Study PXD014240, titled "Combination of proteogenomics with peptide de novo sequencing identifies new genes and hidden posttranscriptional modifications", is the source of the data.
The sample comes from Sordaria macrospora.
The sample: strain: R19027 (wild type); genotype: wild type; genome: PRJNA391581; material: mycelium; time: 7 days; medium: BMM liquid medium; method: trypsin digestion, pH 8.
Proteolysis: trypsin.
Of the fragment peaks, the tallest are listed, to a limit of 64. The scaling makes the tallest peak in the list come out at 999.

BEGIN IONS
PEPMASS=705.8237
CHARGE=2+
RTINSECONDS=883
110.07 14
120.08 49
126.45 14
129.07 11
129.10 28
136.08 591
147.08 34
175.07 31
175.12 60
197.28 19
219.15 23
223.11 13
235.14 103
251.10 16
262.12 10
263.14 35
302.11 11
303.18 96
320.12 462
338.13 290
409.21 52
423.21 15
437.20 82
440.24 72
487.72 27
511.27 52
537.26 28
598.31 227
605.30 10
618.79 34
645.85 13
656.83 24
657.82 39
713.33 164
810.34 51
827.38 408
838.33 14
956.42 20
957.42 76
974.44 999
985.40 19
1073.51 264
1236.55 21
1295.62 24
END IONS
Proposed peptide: SSYVFNDSAHGAR
Conf.: 0.99
Mods: none
Formula: C60H87N19O21
Theoretical neutral mass: 1409.6324 Da
Explained intensity: 94%
Protein match: O-acetylhomoserine aminocarboxypropyltransferase (SMACR_02379, A0A8S8ZSU4)
Protein positions: 31-43
Neutral mass: 1409.633 Da
Ions assigned: 175.12 = y1 | 303.18 = y3 | 440.24 = y4 | 511.27 = y5 | 598.31 = y6 | 713.33 = y7 | 827.38 = y8 | 974.44 = y9 | 487.72 = y9 2+ | 1073.51 = y10 | 537.26 = y10 2+ | 618.79 = y11 2+ | 175.07 = b2 | 338.13 = b3 | 437.20 = b4 | 423.21 = y4-NH3 | 810.34 = y8-NH3 | 957.42 = y9-NH3 | 320.12 = b3-H2O | 147.08 = a2 | 409.21 = a4 | 129.07 = internal-GA | 223.11 = internal-SY-CO | 235.14 = internal-YV-CO | 251.10 = internal-SY | 262.12 = internal-FN | 263.14 = internal-YV | 110.07 = imm(H) | 120.08 = imm(F) | 136.08 = imm(Y)